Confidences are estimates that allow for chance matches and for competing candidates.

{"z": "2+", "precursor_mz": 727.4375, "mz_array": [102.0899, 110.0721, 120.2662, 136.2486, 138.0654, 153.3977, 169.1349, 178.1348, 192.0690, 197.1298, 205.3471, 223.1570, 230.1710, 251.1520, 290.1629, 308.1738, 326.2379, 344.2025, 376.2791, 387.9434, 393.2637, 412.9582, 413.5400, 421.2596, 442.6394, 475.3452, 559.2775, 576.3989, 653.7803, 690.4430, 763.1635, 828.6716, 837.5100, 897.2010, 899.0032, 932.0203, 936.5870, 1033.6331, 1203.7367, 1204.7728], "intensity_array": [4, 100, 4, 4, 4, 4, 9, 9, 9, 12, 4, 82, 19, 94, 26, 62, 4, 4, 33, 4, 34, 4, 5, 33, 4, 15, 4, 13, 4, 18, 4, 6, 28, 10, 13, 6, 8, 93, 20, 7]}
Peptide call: HLGLPVFNTVK(+229.16)
Estimated confidence: 99%
Mods: a TMT 6/10/11-plex tag on K11; Calculated monoisotopic mass: 1452.8656 Da; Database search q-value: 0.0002; Source protein: Succinate--CoA ligase [ADP/GDP-forming] subunit alpha, mitochondrial (Suclg1, Q9WUM5); Measured neutral mass: 1452.860 Da
Ion assignments:
376.28: y1
475.35: y2
576.40: y3
690.44: y4
837.51: y5
936.59: y6
1033.63: y7
1203.74: y9
251.15: b2
308.17: b3
421.26: b4
290.16: b3-H2O
223.16: a2
393.26: a4
169.13: PV-CO internal
197.13: PV internal
344.20: PVF internal
110.07: immonium H
230.17: whole tag

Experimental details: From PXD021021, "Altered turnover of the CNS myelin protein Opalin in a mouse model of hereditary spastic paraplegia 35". The sample under study is from Mus musculus. The study asks how loss of fatty acid 2-hydroxylase (FA2H), the cause of spastic paraplegia 35, changes the protein make-up of central nervous system myelin. Brain myelin from wild-type and FA2H knockout mice aged 6, 13 and 17 months was compared by TMT-labelled quantitative proteomics. Recorded for this sample: material: brain myelin; mixed conditions: wild type and FA2H knockout at 6, 13 and 17 months. Protease for the digest: trypsin. Instrument for these spectra: LTQ Orbitrap Velos. Charge deconvolution was applied to those fragments whose charge was readable.